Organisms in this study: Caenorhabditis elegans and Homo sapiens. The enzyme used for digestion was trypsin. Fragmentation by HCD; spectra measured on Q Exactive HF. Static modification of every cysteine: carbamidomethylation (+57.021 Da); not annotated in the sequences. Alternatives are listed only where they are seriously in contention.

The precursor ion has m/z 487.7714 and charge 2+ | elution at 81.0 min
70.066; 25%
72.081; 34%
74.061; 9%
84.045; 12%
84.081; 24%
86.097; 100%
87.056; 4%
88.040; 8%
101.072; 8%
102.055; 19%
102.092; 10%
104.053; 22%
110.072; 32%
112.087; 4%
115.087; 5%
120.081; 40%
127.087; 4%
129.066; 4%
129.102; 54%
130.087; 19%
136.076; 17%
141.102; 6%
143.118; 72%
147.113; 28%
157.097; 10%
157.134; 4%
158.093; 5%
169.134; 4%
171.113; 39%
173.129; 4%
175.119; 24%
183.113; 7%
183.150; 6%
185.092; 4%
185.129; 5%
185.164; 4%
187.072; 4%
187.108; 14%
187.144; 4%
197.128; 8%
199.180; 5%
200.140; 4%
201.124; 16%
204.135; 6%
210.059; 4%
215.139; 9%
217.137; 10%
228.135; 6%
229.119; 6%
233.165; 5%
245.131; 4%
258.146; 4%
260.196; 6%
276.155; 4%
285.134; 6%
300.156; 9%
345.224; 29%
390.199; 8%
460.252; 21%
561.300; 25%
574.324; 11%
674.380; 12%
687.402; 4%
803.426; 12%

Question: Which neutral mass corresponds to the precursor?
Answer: 973.528 Da, which is the difference m/z − 1.00728 multiplied by 2.

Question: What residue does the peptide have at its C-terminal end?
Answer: K, lysine.

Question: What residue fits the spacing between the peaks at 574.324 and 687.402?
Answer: That is a gap of 113.078, so it matches leucine or isoleucine (L/I) (residue mass 113.084).

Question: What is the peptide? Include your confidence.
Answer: GVMLALNEK 0.99

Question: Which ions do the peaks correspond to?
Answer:
immonium V: 72.081
immonium E-H2O: 84.045
immonium K-NH3: 84.081
immonium L/I: 86.097
immonium N: 87.056
immonium E: 102.055
immonium M: 104.053
a2+: 129.102
y1-NH3+: 130.087
y1+: 147.113
b2+: 157.097
y2-H2O+: 258.146
y2+: 276.155
y3+: 390.199
y5+: 574.324
y6+: 687.402

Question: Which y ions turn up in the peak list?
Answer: y1, y2, y3, y5 and y6.

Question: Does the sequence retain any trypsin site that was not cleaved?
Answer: No.